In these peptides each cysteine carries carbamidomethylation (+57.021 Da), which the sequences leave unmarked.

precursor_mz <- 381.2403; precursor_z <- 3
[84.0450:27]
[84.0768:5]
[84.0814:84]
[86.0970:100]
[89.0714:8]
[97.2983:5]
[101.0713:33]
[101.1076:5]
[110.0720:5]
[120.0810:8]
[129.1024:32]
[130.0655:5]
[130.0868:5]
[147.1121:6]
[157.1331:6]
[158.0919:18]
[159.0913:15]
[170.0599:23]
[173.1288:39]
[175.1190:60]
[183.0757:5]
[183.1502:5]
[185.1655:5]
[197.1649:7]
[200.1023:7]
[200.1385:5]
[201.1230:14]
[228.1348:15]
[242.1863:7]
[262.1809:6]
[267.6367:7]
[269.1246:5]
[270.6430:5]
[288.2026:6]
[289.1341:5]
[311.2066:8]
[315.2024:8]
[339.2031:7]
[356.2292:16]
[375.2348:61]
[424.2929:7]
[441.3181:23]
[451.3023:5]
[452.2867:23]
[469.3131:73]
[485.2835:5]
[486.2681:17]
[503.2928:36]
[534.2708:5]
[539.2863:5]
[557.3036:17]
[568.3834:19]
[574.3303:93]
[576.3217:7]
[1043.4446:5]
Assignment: KLNLVAQSIR 99%
Formula: C50H92N16O14
Calculated mass: 1140.6979 Da
Explained intensity: 80%
Backbone bonds with an ion: 8 of 9
Protein: Large ribosomal subunit protein uL22 (rplV, Q9A8U8)
Residues: 28-37
Species: Caulobacter vibrioides
Stretches of unproven order: K1-L2
Annotation: 84.0450 is immonium Q-NH3; 84.0814 is immonium K-NH3; 86.0970 is immonium L/I; 101.0713 is immonium Q; 101.1076 is a1; 158.0919 is y1-NH3; 173.1288 is internal SI-CO; 175.1190 is y1; 200.1023 is internal AQ; 200.1385 is internal LN-CO; 201.1230 is internal SI; 228.1348 is internal LN; 242.1863 is b2; 288.2026 is y2; 311.2066 is b6-H2O(2+); 339.2031 is b3-NH3; 356.2292 is b3; 375.2348 is y3; 441.3181 is a4; 451.3023 is b4-H2O; 452.2867 is b4-NH3; 469.3131 is b4; 485.2835 is y4-H2O; 486.2681 is y4-NH3; 503.2928 is y4; 557.3036 is y5-NH3; 568.3834 is b5; 574.3303 is y5

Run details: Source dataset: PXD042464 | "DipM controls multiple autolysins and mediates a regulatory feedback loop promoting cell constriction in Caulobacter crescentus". The sample is from Caulobacter vibrioides. The study maps protein interaction partners of the cell-division regulator DipM and its autolysin targets in Caulobacter crescentus by crosslinking co-immunoprecipitation and mass spectrometry. These runs belong to the SdpA-FLAG bait experiment, in which the FLAG-tagged lytic transglycosylase SdpA is compared with an untagged SdpA control strain. The sample: strain: NA1000 derivative; material: cells; extract: anti-FLAG co-immunoprecipitation after formaldehyde crosslinking. The enzyme used for digestion was trypsin. Tandem mass spectra were obtained on Q Exactive Plus by means of HCD fragmentation.